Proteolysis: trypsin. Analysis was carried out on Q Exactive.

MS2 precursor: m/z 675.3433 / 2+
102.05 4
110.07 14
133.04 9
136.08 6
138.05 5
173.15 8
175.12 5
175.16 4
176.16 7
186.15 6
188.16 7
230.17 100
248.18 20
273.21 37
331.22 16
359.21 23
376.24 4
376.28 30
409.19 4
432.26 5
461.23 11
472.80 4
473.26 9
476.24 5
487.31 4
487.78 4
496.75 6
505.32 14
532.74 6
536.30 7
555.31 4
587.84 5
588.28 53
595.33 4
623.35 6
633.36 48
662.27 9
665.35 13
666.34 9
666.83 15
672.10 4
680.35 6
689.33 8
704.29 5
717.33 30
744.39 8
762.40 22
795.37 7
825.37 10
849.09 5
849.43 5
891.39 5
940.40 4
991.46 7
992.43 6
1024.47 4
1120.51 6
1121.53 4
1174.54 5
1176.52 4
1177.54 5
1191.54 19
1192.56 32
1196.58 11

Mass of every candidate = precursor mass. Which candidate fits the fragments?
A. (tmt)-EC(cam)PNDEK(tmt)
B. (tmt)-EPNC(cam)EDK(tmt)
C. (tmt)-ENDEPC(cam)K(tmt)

Answer: C, (tmt)-ENDEPC(cam)K(tmt). Ion types: b and y; matched: 4 for A, 3 for B and 9 for C.

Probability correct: 99%
Labelled peaks: 230.17 (whole tag), 588.28 (b3+), 633.36 (y3+), 376.28 (y1+), 717.33 (b4+), 359.21 (b1+), 762.40 (y4+), 331.22 (a1+), 666.83 (precursor-NH3++), 133.04 (immonium C(cam)), 473.26 (b2+), 666.34 (precursor-H2O++), 744.39 (y4-H2O+), 689.33 (a4+), 991.46 (y6+), 536.30 (y2+), 102.05 (immonium E)